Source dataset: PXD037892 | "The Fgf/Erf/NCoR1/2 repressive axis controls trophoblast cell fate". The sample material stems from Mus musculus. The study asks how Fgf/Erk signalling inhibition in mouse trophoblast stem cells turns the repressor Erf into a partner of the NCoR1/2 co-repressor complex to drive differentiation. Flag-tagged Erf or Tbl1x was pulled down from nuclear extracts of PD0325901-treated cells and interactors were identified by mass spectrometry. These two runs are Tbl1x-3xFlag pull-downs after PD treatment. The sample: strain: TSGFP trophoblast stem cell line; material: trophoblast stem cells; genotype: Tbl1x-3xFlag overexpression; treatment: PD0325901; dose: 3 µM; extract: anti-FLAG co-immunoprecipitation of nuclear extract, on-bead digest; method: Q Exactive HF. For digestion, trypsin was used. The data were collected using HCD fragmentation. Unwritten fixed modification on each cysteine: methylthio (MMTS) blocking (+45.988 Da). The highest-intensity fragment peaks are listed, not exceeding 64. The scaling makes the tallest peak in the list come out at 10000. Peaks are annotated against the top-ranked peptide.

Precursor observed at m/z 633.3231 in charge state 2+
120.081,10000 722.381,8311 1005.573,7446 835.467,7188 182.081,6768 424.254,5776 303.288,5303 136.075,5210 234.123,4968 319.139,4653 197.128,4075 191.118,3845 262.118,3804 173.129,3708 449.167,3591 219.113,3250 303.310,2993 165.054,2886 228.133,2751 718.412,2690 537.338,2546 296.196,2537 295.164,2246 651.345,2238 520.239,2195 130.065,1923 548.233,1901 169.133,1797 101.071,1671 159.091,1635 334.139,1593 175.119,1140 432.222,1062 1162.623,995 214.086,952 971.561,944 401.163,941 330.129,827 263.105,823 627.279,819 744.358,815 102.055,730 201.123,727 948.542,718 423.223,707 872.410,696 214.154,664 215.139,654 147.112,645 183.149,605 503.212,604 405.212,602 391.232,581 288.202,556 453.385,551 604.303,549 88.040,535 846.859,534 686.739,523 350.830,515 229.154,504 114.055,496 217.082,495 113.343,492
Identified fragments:
182.081 y1 +Y
295.164 y2 +I
423.223 y3 +Q
718.412 y6 +PVV
219.113 b2 +AF
334.139 b3 +D
449.167 b4 +D
548.233 b5 +V
744.358 b7 +PV
405.212 y3-18
627.279 b6-18
191.118 a2
520.239 a5
296.196 VPV internal
330.129 DDV internal
424.254 PVVQ internal
537.338 PVVQI internal
88.040 imm(D)
101.071 imm(Q)
120.081 imm(F)
136.075 imm(Y)
Call: AFDDVPVVQIY
Estimated probability: 99%
Next best: none close
Mods: none
Chemical formula: C60H88N12O18
Explained intensity: 42%
Bonds covered: 8 of 10
From protein: CLIP-associating protein 1 (Clasp1, Q80TV8)
Protein positions: 305-315
Measured neutral mass: 1264.632 Da
Peptide ends: one end was not made by the enzyme